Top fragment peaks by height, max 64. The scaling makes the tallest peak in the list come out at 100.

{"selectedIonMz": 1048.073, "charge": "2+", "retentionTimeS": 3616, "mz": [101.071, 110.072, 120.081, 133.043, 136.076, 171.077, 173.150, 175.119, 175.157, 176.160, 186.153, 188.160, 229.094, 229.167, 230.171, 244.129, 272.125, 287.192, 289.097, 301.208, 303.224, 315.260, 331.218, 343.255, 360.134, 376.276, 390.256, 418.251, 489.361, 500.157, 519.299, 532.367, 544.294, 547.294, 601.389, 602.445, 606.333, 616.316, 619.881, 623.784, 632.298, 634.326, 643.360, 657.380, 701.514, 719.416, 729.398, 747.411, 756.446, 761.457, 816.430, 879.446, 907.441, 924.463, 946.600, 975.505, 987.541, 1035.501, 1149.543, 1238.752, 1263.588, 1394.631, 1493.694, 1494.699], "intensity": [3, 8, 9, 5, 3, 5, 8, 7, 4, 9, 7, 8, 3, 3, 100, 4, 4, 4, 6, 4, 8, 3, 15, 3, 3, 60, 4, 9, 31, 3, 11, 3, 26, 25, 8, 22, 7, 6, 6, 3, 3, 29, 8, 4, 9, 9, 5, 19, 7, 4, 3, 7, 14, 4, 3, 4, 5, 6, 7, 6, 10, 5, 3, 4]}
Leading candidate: [TMT6plex]-TSESLC[Carbamidomethyl]QNNMVILK[TMT6plex]
Assignment confidence: secure, 99%
Competing matches: none
Formula: C83[13C]8H157N21[15N]2O28S2; Calculated monoisotopic mass: 2094.1219 Da; Share of listed intensity explained: 70%; Backbone bonds with an ion: 13 of 13; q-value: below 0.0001; Order taken from the database: none
Peak assignments: y1 at 376.276, y2 at 489.361, y3 at 602.445, y4 at 701.514, y6 at 946.600, b1 at 331.218, b2 at 418.251, b3 at 547.294, b4 at 634.326, b5 at 747.411, b6 at 907.441, b7 at 1035.501, b8 at 1149.543, b9 at 1263.588, b10 at 1394.631, b11 at 1493.694, b4-H2O at 616.316, b5-H2O at 729.398, a1 at 303.224, a2 at 390.256, a3 at 519.299, a4 at 606.333, a5 at 719.416, a6 at 879.446, internal NN at 229.094, internal C[Carbamidomethyl]Q at 289.097, internal NNM at 360.134, imm Q at 101.071, imm C(cam) at 133.043, whole tag at 230.171, b11 M+1 at 1494.699

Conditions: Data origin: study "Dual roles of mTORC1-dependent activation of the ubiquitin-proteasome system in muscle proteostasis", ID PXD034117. The sample was obtained from Mus musculus. Recorded for this sample: material: skeletal muscle. The enzyme used for digestion was trypsin. What were the spectra measured on? Q Exactive HF.